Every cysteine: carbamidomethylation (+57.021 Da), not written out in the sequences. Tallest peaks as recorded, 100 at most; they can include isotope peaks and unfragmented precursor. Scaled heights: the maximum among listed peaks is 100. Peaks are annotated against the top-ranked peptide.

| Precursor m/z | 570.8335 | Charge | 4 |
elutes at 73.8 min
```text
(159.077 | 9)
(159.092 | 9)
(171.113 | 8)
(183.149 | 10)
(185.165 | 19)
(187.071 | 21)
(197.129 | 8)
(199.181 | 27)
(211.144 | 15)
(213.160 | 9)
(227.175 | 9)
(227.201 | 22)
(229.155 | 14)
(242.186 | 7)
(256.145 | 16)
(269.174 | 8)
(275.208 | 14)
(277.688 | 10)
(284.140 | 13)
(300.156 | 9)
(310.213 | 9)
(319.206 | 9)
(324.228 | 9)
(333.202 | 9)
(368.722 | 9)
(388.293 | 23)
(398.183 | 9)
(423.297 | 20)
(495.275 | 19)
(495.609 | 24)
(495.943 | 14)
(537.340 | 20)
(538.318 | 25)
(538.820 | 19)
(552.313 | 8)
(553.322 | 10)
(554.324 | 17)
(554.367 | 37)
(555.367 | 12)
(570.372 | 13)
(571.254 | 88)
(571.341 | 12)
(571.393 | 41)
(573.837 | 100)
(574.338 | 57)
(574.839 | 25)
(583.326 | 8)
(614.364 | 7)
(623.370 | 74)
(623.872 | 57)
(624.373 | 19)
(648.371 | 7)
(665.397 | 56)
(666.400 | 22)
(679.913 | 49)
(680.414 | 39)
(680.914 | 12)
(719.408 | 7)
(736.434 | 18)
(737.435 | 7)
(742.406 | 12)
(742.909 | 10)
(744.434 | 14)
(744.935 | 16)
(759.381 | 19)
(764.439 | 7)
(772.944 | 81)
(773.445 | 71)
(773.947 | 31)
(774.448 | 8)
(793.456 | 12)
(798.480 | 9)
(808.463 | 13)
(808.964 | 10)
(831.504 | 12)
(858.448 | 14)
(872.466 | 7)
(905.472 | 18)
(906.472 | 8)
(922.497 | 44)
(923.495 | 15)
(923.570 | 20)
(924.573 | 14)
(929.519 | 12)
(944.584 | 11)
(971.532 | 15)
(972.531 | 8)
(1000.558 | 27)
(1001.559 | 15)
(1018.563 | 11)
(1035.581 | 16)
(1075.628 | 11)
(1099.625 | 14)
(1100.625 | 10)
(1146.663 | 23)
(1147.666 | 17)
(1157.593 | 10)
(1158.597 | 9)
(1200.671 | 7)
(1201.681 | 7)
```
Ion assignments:
y2+ +KK: 275.208
y3+ +L: 388.293
y7+: 831.504
y8+ +I: 944.584
y9+ +M: 1075.628
y9++: 538.318
y10+ +A: 1146.663
y10++: 573.837
y11++ +V: 623.370
y12++ +L: 679.913
y13++ +E: 744.434
y14++ +G: 772.944
y15++ +A: 808.463
y17++ +NQ: 929.519
b2+ +LP: 211.144
b3+ +I: 324.228
b4+ +V: 423.297
b5+ +N: 537.340
b6+ +Q: 665.397
b7+ +A: 736.434
b8+ +G: 793.456
b9+ +E: 922.497
b10+ +L: 1035.581
y11-H2O++: 614.364
y14-NH3++: 764.439
b6-NH3+: 648.371
b7-NH3+: 719.408
b9-NH3+: 905.472
b10-NH3+: 1018.563
a2+: 183.149
GE-CO internal: 159.077
VA internal: 171.113
IV-CO internal: 185.165
GE internal: 187.071
IV internal: 213.160
LK internal: 242.186
GEL internal: 300.156
PIV internal: 310.213
PIVNQ internal: 552.313
y9++ isotope: 538.820
y10++ isotope: 574.338
y10++ 2nd isotope: 574.839
y11++ isotope: 623.872
y11++ 2nd isotope: 624.373
b6+ isotope: 666.400
y12++ isotope: 680.414
y12++ 2nd isotope: 680.914
b7+ isotope: 737.435
y13++ isotope: 744.935
y14++ isotope: 773.445
y14++ 2nd isotope: 773.947
y14++ 3rd isotope: 774.448
y15++ isotope: 808.964
b9-NH3+ isotope: 906.472
b9+ isotope: 923.495
y10+ isotope: 1147.666
Proposed peptides:
1. LPIVNQAGELVAMIARTDLKK, 75%
2. PLIVNQAGELVAMIARTDLKK, 25%
Two adjacent residues could be the other way round.
Observed mass: 2279.305 Da

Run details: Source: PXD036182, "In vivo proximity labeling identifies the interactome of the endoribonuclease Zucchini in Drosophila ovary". Sample origin: Drosophila melanogaster. TurboID proximity labeling in Drosophila ovaries was used to map the proximal proteome of the piRNA biogenesis endoribonuclease Zucchini (Zuc). Biotinylated peptides from ovaries expressing Zuc-TurboID were compared with a control TurboID construct, here a nuclear export signal (NES) TurboID. The sample: material: ovary; genotype: transgenic Zucchini-TurboID; treatment: bait: Zucchini-TurboID; extract: streptavidin-enriched biotinylated peptides. Enzymatic digestion was performed using trypsin. Instrument used: Orbitrap Eclipse. Fragmentation used: HCD.